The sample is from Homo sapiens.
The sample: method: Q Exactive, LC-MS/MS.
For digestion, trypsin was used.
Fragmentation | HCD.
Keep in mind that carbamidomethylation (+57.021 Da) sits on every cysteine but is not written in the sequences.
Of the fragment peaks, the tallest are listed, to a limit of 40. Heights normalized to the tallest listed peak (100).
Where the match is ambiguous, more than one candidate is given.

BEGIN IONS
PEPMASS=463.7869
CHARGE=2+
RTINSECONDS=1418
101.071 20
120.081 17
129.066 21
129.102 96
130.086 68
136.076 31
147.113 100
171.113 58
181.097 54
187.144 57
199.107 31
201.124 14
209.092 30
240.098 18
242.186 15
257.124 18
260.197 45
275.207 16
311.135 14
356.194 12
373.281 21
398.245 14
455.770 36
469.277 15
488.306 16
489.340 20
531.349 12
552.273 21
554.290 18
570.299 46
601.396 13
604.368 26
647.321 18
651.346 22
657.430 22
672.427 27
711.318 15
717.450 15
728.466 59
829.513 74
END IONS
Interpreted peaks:
147.11	y1+
260.20	y2+
373.28	y3+
657.43	y6+
728.47	y7+
829.51	y8+
199.11	b2+
554.29	b6+
129.10	y1-H2O+
130.09	y1-NH3+
242.19	y2-H2O+
181.10	b2-H2O+
171.11	a2+
129.07	int(AG)
257.12	int(AGQ)
356.19	int(AGQV)
101.07	immonium Q
Sequences that fit:
* PTAGQVLLK (prob. 65%)
* PTAGQVILK (prob. 35%)
Neutral mass: 925.559 Da